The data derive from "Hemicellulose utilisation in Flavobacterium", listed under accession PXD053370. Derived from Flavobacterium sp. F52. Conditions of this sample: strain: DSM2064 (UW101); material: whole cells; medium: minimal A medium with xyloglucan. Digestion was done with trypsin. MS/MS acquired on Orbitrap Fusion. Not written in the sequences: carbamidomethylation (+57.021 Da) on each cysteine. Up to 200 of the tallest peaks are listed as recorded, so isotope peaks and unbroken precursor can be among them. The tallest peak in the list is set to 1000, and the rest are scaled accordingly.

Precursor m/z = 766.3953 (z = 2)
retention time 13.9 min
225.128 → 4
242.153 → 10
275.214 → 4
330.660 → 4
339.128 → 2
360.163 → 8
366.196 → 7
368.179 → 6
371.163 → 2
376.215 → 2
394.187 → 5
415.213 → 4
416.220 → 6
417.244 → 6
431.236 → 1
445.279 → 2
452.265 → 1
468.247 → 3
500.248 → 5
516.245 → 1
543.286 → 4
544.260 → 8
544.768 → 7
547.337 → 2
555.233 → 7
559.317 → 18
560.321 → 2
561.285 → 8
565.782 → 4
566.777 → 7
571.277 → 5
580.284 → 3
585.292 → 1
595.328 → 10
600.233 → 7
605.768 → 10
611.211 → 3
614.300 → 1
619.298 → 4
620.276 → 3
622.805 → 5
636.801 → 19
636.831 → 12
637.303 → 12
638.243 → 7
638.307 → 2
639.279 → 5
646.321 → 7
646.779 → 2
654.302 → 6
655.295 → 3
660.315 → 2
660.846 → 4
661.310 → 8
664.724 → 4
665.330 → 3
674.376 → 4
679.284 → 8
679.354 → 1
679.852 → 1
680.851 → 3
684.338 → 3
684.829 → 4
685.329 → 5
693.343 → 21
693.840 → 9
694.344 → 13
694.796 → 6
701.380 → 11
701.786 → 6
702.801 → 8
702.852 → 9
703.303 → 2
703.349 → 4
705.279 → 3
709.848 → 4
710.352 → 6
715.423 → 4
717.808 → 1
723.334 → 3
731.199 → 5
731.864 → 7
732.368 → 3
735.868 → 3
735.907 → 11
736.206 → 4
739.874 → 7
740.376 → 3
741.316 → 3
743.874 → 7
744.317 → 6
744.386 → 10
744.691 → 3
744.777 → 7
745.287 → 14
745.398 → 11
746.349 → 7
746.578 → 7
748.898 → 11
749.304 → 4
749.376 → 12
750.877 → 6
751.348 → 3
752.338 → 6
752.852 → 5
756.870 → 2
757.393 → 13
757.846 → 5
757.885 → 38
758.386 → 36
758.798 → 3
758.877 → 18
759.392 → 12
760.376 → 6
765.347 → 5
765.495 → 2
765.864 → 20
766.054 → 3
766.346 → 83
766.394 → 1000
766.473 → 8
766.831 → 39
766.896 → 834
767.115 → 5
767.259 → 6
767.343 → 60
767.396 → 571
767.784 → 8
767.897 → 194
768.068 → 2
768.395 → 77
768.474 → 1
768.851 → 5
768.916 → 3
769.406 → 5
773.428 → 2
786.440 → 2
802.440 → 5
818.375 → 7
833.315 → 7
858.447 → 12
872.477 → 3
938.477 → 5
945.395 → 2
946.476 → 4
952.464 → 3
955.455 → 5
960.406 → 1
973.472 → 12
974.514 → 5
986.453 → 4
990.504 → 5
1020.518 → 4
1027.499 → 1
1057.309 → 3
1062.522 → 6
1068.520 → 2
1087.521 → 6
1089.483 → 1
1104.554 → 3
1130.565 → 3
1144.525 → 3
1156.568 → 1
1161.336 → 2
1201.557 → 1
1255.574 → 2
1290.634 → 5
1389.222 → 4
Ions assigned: 445.279 y4, 559.317 y5 +N, 872.477 y8 +VVD, 636.831 y11(2+) +RED, 660.315 b5, 858.447 b7 +VV, 973.472 b8 +D, 1087.521 b9 +N, 544.260 b9(2+), 636.801 b11(2+) +AN, 693.343 b12(2+) +I, 955.455 b8-18, 1255.574 b11-17, 684.338 b12-18(2+), 684.829 b12-17(2+), 757.393 precursor-18(2+), 757.885 precursor-17(2+), 766.394 precursor(2+), 500.248 internal-REDV, 560.321 y5+i, 637.303 b11(2+)+i, 685.329 b12-17(2+)+i, 693.840 b12(2+)+i, 694.344 b12(2+)+2i, 758.386 precursor-17(2+)+i, 766.896 precursor(2+)+i
Peptide call: MKREDVVDNANIK
Assignment confidence: very strong, 99%
Other candidates: none in contention
Mods: none | Molecular formula: C63H110N20O22S | Calculated monoisotopic mass: 1530.7824 Da | Share of listed intensity explained: 55% | Bond coverage: 7 of 12 | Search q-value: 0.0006 | Order taken from the database: M1-K2, R3-D5, A10-N11
Probably co-isolated: LQEVMEQQEAAKK [z=2] - 674.376 y6, 802.440 y7, 986.453 b8, 1062.522 y9, 1290.634 y11